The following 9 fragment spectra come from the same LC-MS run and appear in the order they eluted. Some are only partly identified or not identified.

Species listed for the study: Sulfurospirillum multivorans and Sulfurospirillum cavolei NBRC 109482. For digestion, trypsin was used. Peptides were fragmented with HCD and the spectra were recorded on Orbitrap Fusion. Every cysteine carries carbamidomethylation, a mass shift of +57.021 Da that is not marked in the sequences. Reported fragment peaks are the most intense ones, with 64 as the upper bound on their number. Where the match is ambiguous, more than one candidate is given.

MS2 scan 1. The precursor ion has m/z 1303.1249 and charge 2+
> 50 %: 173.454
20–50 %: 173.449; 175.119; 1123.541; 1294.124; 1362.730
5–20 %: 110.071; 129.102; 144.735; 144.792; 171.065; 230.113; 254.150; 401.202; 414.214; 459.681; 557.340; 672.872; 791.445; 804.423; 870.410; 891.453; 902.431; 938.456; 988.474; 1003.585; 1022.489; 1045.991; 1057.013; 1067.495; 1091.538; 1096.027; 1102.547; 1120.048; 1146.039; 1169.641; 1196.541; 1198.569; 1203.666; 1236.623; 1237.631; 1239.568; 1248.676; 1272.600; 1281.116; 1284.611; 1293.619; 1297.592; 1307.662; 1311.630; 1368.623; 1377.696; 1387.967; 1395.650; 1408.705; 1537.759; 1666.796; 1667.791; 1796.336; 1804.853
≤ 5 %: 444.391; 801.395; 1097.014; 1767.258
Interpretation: GTIEIDTAHEETAITMSGTAGETIR picked at isotope +1
Probability: 99%
Modified residues: none
Peaks accounted for: 175.119 y_1 | 804.423 y_8 | 891.453 y_9 | 1022.489 y_10 | 1123.541 y_11 | 1236.623 y_12 | 1307.662 y_13 | 1408.705 y_14 | 1537.759 y_15 | 1666.796 y_16 | 902.431 y_17++ | 988.474 y_19++ | 1045.991 y_20++ | 401.202 b_4 | 801.395 b_8 | 938.456 b_9 | 1067.495 b_10 | 1196.541 b_11 | 1297.592 b_12 | 1368.623 b_13 | 254.150 b_3-H2O | 1293.619 precursor-H2O++ | 1294.124 precursor-NH3++ | 230.113 GTA internal | 110.071 immonium H | 1237.631 y_12 13C | 1667.791 y_16 13C

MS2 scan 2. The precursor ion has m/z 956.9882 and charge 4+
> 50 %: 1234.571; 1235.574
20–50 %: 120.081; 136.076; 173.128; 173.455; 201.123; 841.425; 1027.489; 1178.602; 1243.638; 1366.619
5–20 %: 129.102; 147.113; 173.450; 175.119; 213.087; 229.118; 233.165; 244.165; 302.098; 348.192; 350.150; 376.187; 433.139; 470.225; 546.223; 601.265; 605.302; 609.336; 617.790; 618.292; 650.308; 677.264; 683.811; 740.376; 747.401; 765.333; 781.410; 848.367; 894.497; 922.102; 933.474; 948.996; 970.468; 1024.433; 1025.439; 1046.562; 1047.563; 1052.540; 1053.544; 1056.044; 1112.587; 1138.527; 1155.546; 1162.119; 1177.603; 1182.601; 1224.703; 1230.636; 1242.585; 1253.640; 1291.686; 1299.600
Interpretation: SIFIDPHEVNKYPDKDVLIVTTGSQGETMSALYR picked at isotope +1
Probability: 90%
Modified residues: none
Peaks accounted for: 175.119 y_1 | 609.336 y_5 | 740.376 y_6 | 841.425 y_7 | 970.468 y_8 | 1027.489 y_9 | 1155.546 y_10 | 1242.585 y_11 | 1299.600 y_12 | 650.308 y_12++ | 201.123 b_2 | 348.192 b_3 | 1056.044 b_18++ | 1112.587 b_19++ | 1162.119 b_20++ | 1291.686 b_23++ | 1138.527 y_10-NH3 | 1182.601 y_22-NH3++ | 173.128 a_2 | 213.087 DP internal | 229.118 ID internal | 376.187 FID internal | 120.081 immonium F | 136.076 immonium Y

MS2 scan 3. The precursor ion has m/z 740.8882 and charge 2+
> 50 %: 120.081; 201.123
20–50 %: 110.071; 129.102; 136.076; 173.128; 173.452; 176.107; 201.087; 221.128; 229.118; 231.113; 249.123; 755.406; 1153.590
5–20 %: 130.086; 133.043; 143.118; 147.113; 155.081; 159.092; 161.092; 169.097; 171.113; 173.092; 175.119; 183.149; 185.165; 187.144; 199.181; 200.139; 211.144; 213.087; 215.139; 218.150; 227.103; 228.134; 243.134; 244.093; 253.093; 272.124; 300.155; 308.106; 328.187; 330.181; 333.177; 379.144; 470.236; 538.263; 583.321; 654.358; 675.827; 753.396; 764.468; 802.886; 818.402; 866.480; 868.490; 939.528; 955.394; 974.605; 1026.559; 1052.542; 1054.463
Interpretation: DLVTGELW(ox)AYVAK
Probability: 70%
Peaks accounted for: 147.113 y_1 | 218.150 y_2 | 753.396 y_6 | 866.480 y_7 | 1052.542 y_9 | 1153.590 y_10 | 229.118 b_2 | 328.187 b_3 | 129.102 y_1-H2O | 130.086 y_1-NH3 | 200.139 y_2-H2O | 201.123 a_2 | 300.155 GEL internal | 136.076 immonium Y | 159.092 immonium W

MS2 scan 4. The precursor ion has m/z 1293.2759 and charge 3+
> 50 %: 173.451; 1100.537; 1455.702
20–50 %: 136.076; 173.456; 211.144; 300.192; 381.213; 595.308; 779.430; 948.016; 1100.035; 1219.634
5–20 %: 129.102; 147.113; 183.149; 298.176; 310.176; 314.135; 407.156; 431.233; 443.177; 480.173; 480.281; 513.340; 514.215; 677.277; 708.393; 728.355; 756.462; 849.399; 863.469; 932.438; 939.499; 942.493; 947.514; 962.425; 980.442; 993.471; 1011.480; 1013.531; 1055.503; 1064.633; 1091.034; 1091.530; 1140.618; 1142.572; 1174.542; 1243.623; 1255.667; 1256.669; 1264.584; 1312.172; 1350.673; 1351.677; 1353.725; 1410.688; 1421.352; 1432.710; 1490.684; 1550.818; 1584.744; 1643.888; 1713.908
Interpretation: YGLGYGADTLYTQSPIISDNYEPDTEAYAIDVAYK picked at isotope +1
Probability: 90%
Modified residues: none
Peaks accounted for: 147.113 y_1 | 310.176 y_2 | 381.213 y_3 | 480.281 y_4 | 595.308 y_5 | 708.393 y_6 | 779.430 y_7 | 942.493 y_8 | 1013.531 y_9 | 1142.572 y_10 | 1243.623 y_11 | 1455.702 y_13 | 728.355 y_13++ | 1584.744 y_14 | 1011.480 b_10 | 1174.542 b_11 | 1490.684 b_14 | 129.102 y_1-H2O | 993.471 b_10-H2O | 298.176 SPI internal | 314.135 PDT internal | 407.156 NYE internal | 443.177 EPDT internal | 480.173 SDNY internal | 514.215 PDTEA internal | 677.277 PDTEAY internal | 136.076 immonium Y

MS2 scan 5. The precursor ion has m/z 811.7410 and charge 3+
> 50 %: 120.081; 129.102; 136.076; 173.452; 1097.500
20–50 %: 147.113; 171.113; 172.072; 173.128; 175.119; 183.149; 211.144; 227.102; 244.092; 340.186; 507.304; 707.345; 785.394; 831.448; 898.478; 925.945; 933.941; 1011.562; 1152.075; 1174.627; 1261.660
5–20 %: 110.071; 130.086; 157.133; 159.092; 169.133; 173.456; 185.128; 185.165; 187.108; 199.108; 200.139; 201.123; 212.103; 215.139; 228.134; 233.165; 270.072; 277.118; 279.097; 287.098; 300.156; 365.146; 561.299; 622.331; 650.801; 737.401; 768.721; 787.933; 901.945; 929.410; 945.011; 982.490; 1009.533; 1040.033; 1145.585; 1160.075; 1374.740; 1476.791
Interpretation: NGDQENISVTLSYLLYDFGKR picked at isotope +1
Probability: 95%
Modified residues: none
Peaks accounted for: 175.119 y_1 | 507.304 y_4 | 622.331 y_5 | 785.394 y_6 | 898.478 y_7 | 1011.562 y_8 | 1174.627 y_9 | 1261.660 y_10 | 1374.740 y_11 | 787.933 y_13++ | 831.448 y_14++ | 945.011 y_16++ | 1009.533 y_17++ | 172.072 b_2 | 287.098 b_3 | 270.072 b_3-NH3 | 120.081 immonium F | 136.076 immonium Y

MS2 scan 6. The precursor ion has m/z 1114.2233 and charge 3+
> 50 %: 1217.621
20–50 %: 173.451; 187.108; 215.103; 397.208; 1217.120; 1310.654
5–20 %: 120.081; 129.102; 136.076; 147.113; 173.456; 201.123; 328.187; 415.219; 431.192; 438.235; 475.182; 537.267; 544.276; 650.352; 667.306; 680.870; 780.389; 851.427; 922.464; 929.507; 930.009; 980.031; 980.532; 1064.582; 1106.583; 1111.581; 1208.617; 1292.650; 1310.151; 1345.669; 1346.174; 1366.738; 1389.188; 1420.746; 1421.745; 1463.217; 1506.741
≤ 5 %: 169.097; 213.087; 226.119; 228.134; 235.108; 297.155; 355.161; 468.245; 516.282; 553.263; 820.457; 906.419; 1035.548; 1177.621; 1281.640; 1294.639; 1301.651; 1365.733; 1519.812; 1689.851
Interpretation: DVLSFSAGEPDFDTPQIVKDAAIAAINDGFSK picked at isotope +2
Probability: 99%
Modified residues: none
Peaks accounted for: 147.113 y_1 | 438.235 y_4 | 553.263 y_5 | 667.306 y_6 | 780.389 y_7 | 851.427 y_8 | 922.464 y_9 | 1035.548 y_10 | 1106.583 y_11 | 1177.621 y_12 | 1292.650 y_13 | 1420.746 y_14 | 1519.812 y_15 | 929.507 y_18++ | 980.031 y_19++ | 1217.120 y_23++ | 1281.640 y_24++ | 1310.151 y_25++ | 1345.669 y_26++ | 1389.188 y_27++ | 215.103 b_2 | 328.187 b_3 | 415.219 b_4 | 906.419 b_9 | 129.102 y_1-H2O | 1208.617 y_23-NH3++ | 397.208 b_4-H2O | 544.276 b_5-H2O | 187.108 a_2 | 201.123 LS internal | 213.087 PD internal | 226.119 PQ internal | 228.134 IN internal | 235.108 SF internal | 355.161 AGEP internal | 475.182 PDFD internal | 120.081 immonium F | 930.009 y_18++ 13C | 980.532 y_19++ 13C | 1217.621 y_23++ 13C | 1310.654 y_25++ 13C | 1346.174 y_26++ 13C | 1421.745 y_14 13C

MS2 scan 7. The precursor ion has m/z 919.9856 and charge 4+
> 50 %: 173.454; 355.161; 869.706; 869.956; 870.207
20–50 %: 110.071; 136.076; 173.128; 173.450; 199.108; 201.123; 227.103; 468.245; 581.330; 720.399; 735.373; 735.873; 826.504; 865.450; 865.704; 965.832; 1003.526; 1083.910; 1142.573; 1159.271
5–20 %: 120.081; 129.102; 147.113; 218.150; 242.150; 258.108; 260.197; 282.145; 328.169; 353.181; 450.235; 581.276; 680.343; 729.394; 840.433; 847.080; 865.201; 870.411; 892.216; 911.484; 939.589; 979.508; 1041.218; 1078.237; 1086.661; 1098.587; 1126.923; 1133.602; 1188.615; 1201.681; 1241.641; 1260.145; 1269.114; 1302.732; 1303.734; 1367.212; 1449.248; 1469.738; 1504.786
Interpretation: LSPEQILYTIDHAEDDVILAHTDFLPVLEQIK picked at isotope +1
Probability: 98%
Modified residues: none
Peaks accounted for: 147.113 y_1 | 260.197 y_2 | 826.504 y_7 | 939.589 y_8 | 1086.661 y_9 | 1201.681 y_10 | 1302.732 y_11 | 720.399 y_12++ | 1133.602 y_20++ | 911.484 y_24+++ | 965.832 y_25+++ | 1504.786 y_26++ | 1003.526 y_26+++ | 1041.218 y_27+++ | 1083.910 y_28+++ | 1126.923 y_29+++ | 1159.271 y_30+++ | 869.706 y_30++++ | 201.123 b_2 | 129.102 y_1-H2O | 173.128 a_2 | 355.161 PEQ internal | 468.245 PEQI internal | 581.330 PEQIL internal | 110.071 immonium H | 120.081 immonium F | 136.076 immonium Y | 869.956 y_30++++ 13C | 870.207 y_30++++ 13C2 | 1303.734 y_11 13C

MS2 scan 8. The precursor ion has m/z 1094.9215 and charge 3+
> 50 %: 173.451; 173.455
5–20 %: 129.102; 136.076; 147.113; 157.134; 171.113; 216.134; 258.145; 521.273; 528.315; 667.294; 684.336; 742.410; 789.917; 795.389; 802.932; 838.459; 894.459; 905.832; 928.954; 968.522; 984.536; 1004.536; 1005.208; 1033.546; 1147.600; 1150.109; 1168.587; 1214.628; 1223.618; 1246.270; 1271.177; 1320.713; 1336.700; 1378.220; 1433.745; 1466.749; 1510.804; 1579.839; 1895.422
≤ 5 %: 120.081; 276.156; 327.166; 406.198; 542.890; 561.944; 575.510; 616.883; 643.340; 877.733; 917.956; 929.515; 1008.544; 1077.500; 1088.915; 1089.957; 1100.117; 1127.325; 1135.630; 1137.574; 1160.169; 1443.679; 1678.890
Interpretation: AISKQDVLEYISGLSVLELSELVKDFEEK picked at isotope +1
Probability: 99%
Modified residues: none
Peaks accounted for: 147.113 y_1 | 276.156 y_2 | 667.294 y_5 | 795.389 y_6 | 894.459 y_7 | 1223.618 y_10 | 1336.700 y_11 | 789.917 y_13++ | 528.315 b_5 | 643.340 b_6 | 742.410 b_7 | 984.536 b_9 | 1147.600 b_10 | 802.932 b_15++ | 129.102 y_1-H2O | 258.145 y_2-H2O | 157.134 a_2 | 1088.915 precursor-NH3+++ | 406.198 LEY internal | 120.081 immonium F | 136.076 immonium Y

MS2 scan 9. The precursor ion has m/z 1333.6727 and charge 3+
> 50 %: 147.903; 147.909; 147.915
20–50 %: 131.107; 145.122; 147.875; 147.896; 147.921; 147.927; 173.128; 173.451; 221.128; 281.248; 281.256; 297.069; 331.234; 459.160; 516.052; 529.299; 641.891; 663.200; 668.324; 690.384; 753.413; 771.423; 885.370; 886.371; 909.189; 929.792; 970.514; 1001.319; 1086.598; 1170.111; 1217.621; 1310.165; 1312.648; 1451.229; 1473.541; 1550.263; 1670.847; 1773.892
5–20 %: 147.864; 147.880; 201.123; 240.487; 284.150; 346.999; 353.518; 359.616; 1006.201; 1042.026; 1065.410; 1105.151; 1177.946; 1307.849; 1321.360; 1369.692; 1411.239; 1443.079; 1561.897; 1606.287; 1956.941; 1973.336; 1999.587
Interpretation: SIENLTLQAQYLGINGYTSGSDKDVLYFQADYVLAK picked at isotope +1
Probability: 50%
Peaks accounted for: 331.234 y_3 | 1217.621 y_10 | 1312.648 y_24++ | 1550.263 y_28++ | 1670.847 y_30++ | 201.123 b_2 | 771.423 b_7 | 970.514 b_9 | 690.384 y_6-H2O | 753.413 b_7-H2O | 173.128 a_2